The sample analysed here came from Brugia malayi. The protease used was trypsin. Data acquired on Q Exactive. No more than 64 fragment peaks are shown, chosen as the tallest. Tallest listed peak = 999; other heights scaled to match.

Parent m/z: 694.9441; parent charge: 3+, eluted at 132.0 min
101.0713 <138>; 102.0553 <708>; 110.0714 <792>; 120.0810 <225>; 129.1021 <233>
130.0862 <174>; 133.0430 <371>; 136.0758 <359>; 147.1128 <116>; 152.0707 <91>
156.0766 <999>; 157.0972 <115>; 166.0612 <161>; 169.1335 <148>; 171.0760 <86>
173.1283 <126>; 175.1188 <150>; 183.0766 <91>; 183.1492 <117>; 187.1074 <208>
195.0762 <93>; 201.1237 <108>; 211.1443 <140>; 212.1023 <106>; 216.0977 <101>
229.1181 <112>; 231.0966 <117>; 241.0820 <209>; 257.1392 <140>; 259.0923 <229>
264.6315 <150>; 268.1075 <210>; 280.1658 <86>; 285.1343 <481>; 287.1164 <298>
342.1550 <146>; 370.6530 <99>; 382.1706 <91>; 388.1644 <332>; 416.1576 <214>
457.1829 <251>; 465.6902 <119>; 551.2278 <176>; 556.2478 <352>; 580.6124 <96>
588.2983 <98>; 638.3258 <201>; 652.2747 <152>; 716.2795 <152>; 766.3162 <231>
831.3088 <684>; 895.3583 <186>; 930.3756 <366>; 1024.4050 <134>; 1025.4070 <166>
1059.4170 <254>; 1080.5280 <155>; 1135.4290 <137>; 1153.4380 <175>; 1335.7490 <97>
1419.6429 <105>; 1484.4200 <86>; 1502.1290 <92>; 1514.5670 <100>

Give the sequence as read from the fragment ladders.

A neutral mass of 2081.810 Da follows from the precursor at m/z 694.9441 with charge 3+.

y ladder from the C-terminus, baseline water + proton = 19.018:
y1 156.0766: +137.0588 = H
y2 287.1164: +131.0398 = M
y3 388.1644: +101.0480 = T
y4 551.2278: +163.0634 = Y
y5 652.2747: +101.0469 = T
y6 766.3162: +114.0415 = N
y7 895.3583: +129.0421 = E
y8 1024.4050: +129.0467 = E
y9 1153.4380: +129.0330 = E
Going from the last y ion to the whole peptide (MH+): 929.38 = an unresolved gap

The b ions, taken from the N-terminus, build up from a proton (1.007):
b2 285.1343: +284.1270 = maybe F + H; order not shown
b3 342.1550: +57.0207 = G
b4 457.1829: +115.0279 = D
b5 556.2478: +99.0649 = V
b6 716.2795: +160.0317 = C(+57.02)
b7 831.3088: +115.0293 = D
b8 930.3756: +99.0668 = V
b9 1059.4170: +129.0414 = E

These steps get as far as <gap 284.1270>GDVC[+57.0215]DVEEENTYTMH, leaving the gaps open.

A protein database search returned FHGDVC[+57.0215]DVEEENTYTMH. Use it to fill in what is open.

FH accounts for the 284.1270 gap (calc. 284.127).
Whole peptide: calculated 2081.810 Da, measured 2081.810.

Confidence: confident
Assignments: 102.06 = immonium E, 110.07 = immonium H, 120.08 = immonium F, 133.04 = immonium C(cam), 136.08 = immonium Y, 156.08 = y1, 201.12 = internal VE-CO, 216.10 = internal NT, 229.12 = internal VE, 231.10 = internal EE-CO, 241.08 = internal EE-H2O, 257.14 = a2, 259.09 = internal EE, 285.13 = b2, 287.12 = y2, 342.16 = b3, 388.16 = y3, 416.16 = b7²⁺, 457.18 = b4, 465.69 = b8²⁺, 551.23 = y4, 556.25 = b5, 652.27 = y5, 716.28 = b6, 766.32 = y6, 831.31 = b7, 895.36 = y7, 930.38 = b8, 1024.41 = y8, 1025.41 = y8 iso1, 1059.42 = b9, 1135.43 = y9-H2O, 1153.44 = y9